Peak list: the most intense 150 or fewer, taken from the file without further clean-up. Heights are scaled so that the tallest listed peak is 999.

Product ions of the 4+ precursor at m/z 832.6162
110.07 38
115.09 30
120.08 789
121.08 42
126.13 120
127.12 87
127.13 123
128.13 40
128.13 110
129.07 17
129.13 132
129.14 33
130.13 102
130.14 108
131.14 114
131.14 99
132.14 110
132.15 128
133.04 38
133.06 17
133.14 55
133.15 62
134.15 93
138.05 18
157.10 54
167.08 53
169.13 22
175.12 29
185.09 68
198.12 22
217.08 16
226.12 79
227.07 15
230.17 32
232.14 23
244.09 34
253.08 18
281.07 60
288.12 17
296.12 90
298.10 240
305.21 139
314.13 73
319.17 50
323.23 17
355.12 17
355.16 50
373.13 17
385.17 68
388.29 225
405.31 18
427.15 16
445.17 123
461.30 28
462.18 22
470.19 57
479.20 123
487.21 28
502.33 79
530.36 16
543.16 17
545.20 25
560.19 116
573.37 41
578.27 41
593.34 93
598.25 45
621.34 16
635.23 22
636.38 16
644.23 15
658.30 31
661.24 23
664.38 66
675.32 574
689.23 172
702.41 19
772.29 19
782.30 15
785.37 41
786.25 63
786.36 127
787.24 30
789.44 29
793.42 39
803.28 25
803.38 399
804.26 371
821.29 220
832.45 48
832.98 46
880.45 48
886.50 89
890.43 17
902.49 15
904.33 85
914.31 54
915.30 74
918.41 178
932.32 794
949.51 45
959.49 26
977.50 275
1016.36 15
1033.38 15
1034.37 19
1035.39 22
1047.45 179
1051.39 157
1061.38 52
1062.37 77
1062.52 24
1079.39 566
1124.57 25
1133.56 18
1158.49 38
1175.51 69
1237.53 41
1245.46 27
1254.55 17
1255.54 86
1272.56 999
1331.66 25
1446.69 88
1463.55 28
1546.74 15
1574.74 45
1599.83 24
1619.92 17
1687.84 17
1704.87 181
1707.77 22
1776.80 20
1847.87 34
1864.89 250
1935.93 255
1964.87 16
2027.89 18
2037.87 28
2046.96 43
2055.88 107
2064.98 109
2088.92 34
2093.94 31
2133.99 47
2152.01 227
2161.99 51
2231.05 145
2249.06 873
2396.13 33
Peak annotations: H immonium at 110.07, F immonium at 120.08, F immonium M+1 at 121.08, reporter at 126.13, reporter at 127.12, reporter at 127.13, reporter at 128.13, reporter at 128.13, reporter at 129.13, reporter at 129.14, reporter at 130.13, reporter at 130.14, reporter at 131.14, reporter at 131.14, reporter at 132.14, reporter at 132.15, C(cam) immonium at 133.04, reporter at 133.14, reporter at 133.15, reporter at 134.15, int. PS-CO at 157.10, int. PS-H2O at 167.08, y1 at 175.12, int. PS at 185.09, int. PQ-CO at 198.12, int. SE at 217.08, int. PQ at 226.12, y2 at 232.14, int. DQ at 244.09, int. SEA at 288.12, int. PSE-H2O at 296.12, b2 at 298.10, tag ion at 305.21, int. PSE at 314.13, y3 at 319.17, int. EDQ-H2O at 355.12, int. PQE at 355.16, int. EDQ at 373.13, int. PSEA at 385.17, b3-H2O at 427.15, b3 at 445.17, y4-NH3 at 462.18, int. PQED at 470.19, y4 at 479.20, int. K[TMTpro]P at 530.36, int. PSEAC[Carbamidomethyl] at 545.20, b4 at 560.19, y5 at 578.27, int. C[Carbamidomethyl]K[TMTpro] at 593.34, int. PQEDQ at 598.25, y6-NH3 at 658.30, a5 at 661.24, int. AC[Carbamidomethyl]K[TMTpro] at 664.38, y6 at 675.32, b5 at 689.23, y7-H2O at 785.37, b6-H2O at 786.25, y7-NH3 at 786.36, int. EAC[Carbamidomethyl]K[TMTpro] at 793.42, y7 at 803.38, b6 at 804.26, a7 at 904.33, b7-H2O at 914.31, b7-NH3 at 915.30, y8 at 918.41, b7 at 932.32, int. PSEAC[Carbamidomethyl]K[TMTpro] at 977.50, y9 at 1047.45, a8 at 1051.39, b8-H2O at 1061.38, b8-NH3 at 1062.37, b8 at 1079.39, y10-NH3 at 1158.49, y10 at 1175.51, b10-H2O at 1245.46, y11-H2O at 1254.55, y11-NH3 at 1255.54, y11 at 1272.56, b12 at 1463.55, y12-NH3 at 1687.84, y12 at 1704.87, y13-NH3 at 1847.87, y13 at 1864.89, y14 at 1935.93, a14 at 2027.89, b14-H2O at 2037.87, y15-H2O at 2046.96, b14 at 2055.88, y15 at 2064.98, y16-H2O at 2133.99, y16 at 2152.01, y17-H2O at 2231.05, y17 at 2249.06, y18 at 2396.13
First choice: C[Carbamidomethyl]HFDEDQFPSEAC[Carbamidomethyl]K[TMTpro]PQEDQPVC[Carbamidomethyl]SGR (confidence 98%)
Molecular formula: C132[13C]7H208N38[15N]2O49S3 | Precursor mass error: +0.2 ppm | Bond coverage: 23 of 24 | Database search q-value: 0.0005 | Source protein: Integrin beta (Itgb8, A0ABK0L719) | Protein positions: 498-522 | Order not shown by the fragments: C1-H2

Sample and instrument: Source species: Rattus norvegicus. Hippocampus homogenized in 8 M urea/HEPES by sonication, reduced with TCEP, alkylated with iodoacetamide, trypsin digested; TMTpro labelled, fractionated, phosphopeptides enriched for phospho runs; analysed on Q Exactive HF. Sample details: material: hippocampus; time: young adult (8 weeks old at start); tmt mix: ethanol gavage and water gavage rats; fraction: 2. Proteins were digested with trypsin. Mass spectrometer used: Q Exactive HF.